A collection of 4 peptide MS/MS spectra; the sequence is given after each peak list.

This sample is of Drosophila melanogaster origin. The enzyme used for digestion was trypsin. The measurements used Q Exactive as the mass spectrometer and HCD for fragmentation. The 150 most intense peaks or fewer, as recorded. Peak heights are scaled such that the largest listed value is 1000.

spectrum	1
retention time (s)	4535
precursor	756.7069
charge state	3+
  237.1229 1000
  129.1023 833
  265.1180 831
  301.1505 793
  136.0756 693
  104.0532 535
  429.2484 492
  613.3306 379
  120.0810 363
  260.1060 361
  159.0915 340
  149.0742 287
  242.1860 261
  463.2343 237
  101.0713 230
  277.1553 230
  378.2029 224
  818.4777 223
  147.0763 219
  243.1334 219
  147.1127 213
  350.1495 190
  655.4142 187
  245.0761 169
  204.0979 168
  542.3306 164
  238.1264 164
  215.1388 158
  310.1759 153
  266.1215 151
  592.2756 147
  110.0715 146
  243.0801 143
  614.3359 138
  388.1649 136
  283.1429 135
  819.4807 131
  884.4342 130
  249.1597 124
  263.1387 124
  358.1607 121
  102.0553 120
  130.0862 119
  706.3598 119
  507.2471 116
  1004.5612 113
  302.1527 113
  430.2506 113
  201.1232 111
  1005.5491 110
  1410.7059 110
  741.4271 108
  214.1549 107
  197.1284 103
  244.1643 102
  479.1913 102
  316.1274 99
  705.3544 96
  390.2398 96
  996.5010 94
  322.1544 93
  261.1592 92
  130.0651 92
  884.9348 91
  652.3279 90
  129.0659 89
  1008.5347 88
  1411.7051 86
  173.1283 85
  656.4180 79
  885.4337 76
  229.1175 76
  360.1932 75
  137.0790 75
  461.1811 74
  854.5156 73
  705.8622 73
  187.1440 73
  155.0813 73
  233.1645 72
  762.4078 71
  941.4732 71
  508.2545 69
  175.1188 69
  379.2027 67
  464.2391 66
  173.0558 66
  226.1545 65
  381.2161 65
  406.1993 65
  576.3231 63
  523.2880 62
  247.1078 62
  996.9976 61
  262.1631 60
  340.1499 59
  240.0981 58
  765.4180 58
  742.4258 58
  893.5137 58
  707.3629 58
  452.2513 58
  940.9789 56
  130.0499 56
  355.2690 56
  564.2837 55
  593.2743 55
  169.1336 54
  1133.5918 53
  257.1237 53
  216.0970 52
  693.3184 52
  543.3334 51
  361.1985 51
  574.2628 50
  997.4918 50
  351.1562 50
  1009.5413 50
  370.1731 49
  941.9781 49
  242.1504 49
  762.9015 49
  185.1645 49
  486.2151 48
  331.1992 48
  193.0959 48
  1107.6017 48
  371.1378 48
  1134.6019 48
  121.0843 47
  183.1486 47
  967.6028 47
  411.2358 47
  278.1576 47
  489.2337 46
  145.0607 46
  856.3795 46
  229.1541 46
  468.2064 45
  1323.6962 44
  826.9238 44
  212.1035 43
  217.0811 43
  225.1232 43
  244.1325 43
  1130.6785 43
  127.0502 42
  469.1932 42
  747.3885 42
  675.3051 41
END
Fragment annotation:
  101.0713 Imm-Q
  102.0553 Imm-E
  104.0532 Imm-M
  129.1023 y1-H2O
  130.0862 y1-NH3
  136.0756 Imm-Y
  137.0790 Imm-Y isotope
  147.0763 y2-NH3++
  147.1127 y1
  243.0801 b2-NH3
  260.1060 b2
  310.1759 y2
  340.1499 int IDE-H2O
  358.1607 int IDE
  371.1378 b3-NH3
  381.2161 y3
  388.1649 b3
  452.2513 y4
  523.2880 y5
  652.3279 y6
  762.4078 y14++
  765.4180 y7
  826.9238 y15++
  884.4342 y16++
  884.9348 y16++ isotope
  885.4337 y16++ 2nd isotope
  893.5137 y8
  940.9789 y17++
  941.4732 y17++ isotope
  941.9781 y17++ 2nd isotope
  996.5010 y18-NH3++
  996.9976 y18-NH3++ isotope
  997.4918 y18-NH3++ 2nd isotope
  1008.5347 y9
  1009.5413 y9 isotope
  1107.6017 y10
  1410.7059 y13
  1411.7051 y13 isotope
Match: MQQIDEISDTVDKLEAAAYK (confidence 99%)
Modified residues: none
Share of listed intensity explained: 29%
Bonds covered: 16 of 19
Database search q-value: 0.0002

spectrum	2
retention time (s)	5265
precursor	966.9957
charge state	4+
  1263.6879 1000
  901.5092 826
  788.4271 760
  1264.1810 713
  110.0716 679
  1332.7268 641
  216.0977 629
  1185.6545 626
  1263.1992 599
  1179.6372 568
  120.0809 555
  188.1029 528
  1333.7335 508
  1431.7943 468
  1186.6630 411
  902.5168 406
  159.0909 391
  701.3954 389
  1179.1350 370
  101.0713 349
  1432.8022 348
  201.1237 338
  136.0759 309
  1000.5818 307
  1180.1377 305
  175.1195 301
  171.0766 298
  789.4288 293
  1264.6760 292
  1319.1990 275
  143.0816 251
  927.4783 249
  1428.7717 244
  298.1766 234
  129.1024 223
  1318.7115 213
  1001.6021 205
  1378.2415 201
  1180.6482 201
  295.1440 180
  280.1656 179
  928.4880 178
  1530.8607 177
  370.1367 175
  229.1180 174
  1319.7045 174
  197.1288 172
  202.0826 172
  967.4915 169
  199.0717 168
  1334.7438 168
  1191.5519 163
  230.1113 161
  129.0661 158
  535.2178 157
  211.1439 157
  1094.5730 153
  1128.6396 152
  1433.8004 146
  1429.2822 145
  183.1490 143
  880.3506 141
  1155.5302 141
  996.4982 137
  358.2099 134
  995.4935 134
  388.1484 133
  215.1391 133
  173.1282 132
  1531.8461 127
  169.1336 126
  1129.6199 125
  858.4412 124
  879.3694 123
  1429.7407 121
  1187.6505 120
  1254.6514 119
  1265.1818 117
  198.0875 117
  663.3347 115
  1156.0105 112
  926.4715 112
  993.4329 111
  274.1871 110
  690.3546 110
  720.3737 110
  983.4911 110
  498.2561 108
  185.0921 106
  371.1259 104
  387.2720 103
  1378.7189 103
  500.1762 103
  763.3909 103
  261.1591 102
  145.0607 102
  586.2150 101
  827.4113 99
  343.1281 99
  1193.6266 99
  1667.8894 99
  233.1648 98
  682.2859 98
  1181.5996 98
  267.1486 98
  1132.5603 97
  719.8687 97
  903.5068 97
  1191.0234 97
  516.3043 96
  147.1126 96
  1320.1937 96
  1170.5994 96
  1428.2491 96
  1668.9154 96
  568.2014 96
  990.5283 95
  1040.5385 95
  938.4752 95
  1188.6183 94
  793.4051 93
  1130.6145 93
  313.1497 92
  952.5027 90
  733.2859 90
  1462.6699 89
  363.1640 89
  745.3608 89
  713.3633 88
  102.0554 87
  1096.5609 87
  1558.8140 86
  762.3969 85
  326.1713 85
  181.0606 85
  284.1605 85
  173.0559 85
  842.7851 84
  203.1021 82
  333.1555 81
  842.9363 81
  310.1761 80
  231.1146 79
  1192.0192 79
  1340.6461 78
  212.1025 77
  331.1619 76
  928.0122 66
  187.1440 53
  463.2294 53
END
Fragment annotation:
  101.0713 Imm-Q
  102.0554 Imm-E
  110.0716 Imm-H
  120.0809 Imm-F
  145.0607 int GS
  173.0559 int N(deam)G
  173.1282 int IS-CO
  175.1195 y1
  185.0921 int TT-H2O
  187.1440 int IT-CO
  188.1029 a2
  197.1288 int IT-H2O
  198.0875 b2-H2O
  199.0717 b2-NH3
  201.1237 int IS
  203.1021 int TT
  212.1025 int TQ-H2O
  215.1391 int IT
  216.0977 b2
  229.1180 int LD
  230.1113 int TQ
  233.1648 int FI-CO
  261.1591 int FI
  267.1486 int FF-CO
  274.1871 y2
  295.1440 int FF
  313.1497 int TTQ-H2O
  331.1619 int TTQ
  333.1555 int FGQ
  363.1640 int SQF
  370.1367 b4-H2O
  371.1259 b4-NH3
  387.2720 y3
  388.1484 b4
  463.2294 int PHLD
  586.2150 b6-NH3
  690.3546 int PHLDNI
  701.3954 y6
  733.2859 b7-NH3
  788.4271 y7
  789.4288 y7 isotope
  879.3694 b8-H2O
  880.3506 b8-NH3
  901.5092 y8
  902.5168 y8 isotope
  952.5027 y26+++
  993.4329 b9-NH3
  1000.5818 y9
  1128.6396 y10
  1179.1350 y21++
  1179.6372 y21++ isotope
  1180.1377 y21++ 2nd isotope
  1180.6482 y21++ 3rd isotope
  1185.6545 y11
  1186.6630 y11 isotope
  1254.6514 y23-NH3++
  1263.1992 y23++
  1318.7115 y24-NH3++
  1332.7268 y12
  1333.7335 y12 isotope
  1334.7438 y12 2nd isotope
  1340.6461 b24++
  1428.2491 y26++
  1431.7943 y13
  1432.8022 y13 isotope
  1433.8004 y13 2nd isotope
  1530.8607 y14
Match: NTN(deam)GSQFFITTQPAPHLDNIHVVFGQVISGQELVR (confidence 95%)
Modified residues: deamidation on N3
Share of listed intensity explained: 57%
Bonds covered: 17 of 34

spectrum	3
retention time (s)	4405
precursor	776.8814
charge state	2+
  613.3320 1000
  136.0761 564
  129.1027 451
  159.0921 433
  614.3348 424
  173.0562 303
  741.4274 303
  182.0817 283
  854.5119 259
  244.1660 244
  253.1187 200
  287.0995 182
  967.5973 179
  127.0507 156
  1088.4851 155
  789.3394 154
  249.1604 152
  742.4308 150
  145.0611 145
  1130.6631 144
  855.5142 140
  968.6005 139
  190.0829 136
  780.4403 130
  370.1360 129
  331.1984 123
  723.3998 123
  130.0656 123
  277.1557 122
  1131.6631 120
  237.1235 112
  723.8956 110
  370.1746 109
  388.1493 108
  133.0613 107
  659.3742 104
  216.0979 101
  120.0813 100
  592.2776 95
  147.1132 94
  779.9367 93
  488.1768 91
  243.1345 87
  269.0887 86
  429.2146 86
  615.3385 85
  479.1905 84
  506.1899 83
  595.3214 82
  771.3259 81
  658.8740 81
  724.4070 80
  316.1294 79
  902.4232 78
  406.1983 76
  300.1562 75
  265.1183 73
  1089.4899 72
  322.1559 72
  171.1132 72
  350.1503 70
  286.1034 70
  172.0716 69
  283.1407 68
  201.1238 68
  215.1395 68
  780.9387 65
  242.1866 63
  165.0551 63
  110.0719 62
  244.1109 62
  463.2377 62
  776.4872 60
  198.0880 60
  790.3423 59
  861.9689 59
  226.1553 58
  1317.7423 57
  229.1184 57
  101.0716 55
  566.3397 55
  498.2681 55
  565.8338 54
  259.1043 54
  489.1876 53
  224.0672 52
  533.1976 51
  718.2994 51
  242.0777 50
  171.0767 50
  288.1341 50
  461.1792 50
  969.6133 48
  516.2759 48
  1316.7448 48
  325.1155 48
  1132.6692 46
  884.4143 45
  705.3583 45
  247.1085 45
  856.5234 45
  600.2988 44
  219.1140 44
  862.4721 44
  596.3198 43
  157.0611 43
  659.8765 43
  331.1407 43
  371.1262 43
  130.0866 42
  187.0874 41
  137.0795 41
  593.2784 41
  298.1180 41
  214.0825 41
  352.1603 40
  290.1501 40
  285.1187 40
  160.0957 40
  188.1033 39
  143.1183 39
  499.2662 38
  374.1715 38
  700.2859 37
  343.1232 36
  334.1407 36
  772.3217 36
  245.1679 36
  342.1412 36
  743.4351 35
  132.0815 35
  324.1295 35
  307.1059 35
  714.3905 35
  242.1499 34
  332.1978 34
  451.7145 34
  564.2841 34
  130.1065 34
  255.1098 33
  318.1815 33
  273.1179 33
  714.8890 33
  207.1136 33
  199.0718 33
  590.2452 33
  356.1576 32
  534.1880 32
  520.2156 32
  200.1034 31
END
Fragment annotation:
  101.0716 Imm-Q
  127.0507 b2-H2O
  136.0761 Imm-Y
  137.0795 Imm-Y isotope
  145.0611 b2
  182.0817 y1
  214.0825 b3-H2O
  253.1187 y2
  285.1187 b4-H2O
  356.1576 b5-H2O
  374.1715 b5
  590.2452 b7
  700.2859 b8-H2O
  718.2994 b8
  771.3259 b9-H2O
  789.3394 b9
  790.3423 b9 isotope
  884.4143 b10-H2O
  902.4232 b10
  1088.4851 b12
  1089.4899 b12 isotope
Match: SGSAADTQAIADIVAY (confidence 99%)
Modified residues: none
Share of listed intensity explained: 17%
Bonds covered: 9 of 15
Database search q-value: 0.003

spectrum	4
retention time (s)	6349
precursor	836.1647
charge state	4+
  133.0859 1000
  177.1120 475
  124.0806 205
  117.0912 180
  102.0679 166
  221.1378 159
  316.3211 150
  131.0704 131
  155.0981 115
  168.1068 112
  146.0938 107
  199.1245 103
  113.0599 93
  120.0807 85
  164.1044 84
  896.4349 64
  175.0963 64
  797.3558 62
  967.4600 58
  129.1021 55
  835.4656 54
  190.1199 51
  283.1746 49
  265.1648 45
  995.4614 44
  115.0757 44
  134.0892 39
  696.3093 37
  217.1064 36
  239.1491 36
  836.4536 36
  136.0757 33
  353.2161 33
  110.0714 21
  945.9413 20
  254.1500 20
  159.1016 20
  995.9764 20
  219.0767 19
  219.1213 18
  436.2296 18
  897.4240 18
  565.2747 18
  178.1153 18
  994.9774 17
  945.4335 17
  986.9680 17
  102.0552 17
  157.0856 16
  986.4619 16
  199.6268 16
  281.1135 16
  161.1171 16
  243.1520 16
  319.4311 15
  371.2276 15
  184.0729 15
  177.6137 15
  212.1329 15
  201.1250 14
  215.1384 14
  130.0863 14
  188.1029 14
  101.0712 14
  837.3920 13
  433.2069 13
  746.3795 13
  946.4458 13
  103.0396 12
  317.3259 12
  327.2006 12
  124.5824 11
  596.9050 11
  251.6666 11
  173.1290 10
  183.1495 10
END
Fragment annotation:
  102.0552 a1
  120.0807 Imm-F
  436.2296 y3
  565.2747 y4
  696.3093 y5
  746.3795 b6
  797.3558 y6
  896.4349 y7
  945.4335 b16++
  945.9413 b16++ isotope
  946.4458 b16++ 2nd isotope
  967.4600 y8
  986.4619 b17-NH3++
  986.9680 b17-NH3++ isotope
  994.9774 b17++
Match: EKM(ox)DLIDLEDDKIDAEVLASLAVTMENFR at M+2 (confidence 90%)
Modified residues: oxidation on M3
Share of listed intensity explained: 10%
Bonds covered: 9 of 28
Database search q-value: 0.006